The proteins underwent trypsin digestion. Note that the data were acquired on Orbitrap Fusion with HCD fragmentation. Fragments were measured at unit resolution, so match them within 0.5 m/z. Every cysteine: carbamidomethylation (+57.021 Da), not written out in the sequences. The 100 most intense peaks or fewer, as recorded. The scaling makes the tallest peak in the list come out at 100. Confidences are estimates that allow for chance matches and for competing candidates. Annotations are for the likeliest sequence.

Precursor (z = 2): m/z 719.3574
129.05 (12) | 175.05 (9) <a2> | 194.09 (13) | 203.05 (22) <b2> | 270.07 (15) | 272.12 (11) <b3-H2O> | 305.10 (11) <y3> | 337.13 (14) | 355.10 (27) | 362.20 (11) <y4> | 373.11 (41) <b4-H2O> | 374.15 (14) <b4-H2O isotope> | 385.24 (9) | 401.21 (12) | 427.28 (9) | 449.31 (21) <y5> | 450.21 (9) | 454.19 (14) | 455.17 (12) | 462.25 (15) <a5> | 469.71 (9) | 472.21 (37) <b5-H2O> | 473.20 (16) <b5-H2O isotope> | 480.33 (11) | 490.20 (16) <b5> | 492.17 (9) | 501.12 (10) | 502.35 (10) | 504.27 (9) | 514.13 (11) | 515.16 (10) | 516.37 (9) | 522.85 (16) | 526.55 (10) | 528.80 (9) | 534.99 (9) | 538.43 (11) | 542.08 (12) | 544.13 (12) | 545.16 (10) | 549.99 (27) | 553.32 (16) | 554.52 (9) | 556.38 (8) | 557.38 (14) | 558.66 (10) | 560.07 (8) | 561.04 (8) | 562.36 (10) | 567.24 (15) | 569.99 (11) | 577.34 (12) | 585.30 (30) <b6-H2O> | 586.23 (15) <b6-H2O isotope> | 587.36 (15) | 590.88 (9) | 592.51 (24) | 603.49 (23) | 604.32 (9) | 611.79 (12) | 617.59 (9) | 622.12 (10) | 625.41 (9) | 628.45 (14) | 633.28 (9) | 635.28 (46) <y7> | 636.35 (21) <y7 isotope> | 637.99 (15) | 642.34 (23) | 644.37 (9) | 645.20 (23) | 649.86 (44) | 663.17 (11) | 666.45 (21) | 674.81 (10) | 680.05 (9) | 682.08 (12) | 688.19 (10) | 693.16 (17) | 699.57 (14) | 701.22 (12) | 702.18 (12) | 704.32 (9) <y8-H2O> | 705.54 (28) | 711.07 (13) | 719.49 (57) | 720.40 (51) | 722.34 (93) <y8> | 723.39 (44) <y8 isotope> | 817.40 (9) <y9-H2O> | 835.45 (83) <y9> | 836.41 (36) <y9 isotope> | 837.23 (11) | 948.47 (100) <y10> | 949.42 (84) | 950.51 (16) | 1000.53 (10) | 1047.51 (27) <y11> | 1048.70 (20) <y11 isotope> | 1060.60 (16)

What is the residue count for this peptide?
It contains 15 residues.

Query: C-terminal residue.
Lysine, symbol K.

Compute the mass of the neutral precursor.
From (m/z − 1.00728) × 2 we get 1436.700 Da.

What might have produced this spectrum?
SDSTVLISGESGTGK, probability 99%

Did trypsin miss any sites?
No missed sites.

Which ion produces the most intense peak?
Identity of m/z 948.47: y10 - the last 10 residues (LISGESGTGK), charge 1+.

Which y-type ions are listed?
y3, y4, y5, y7, y8, y9, y10 and y11.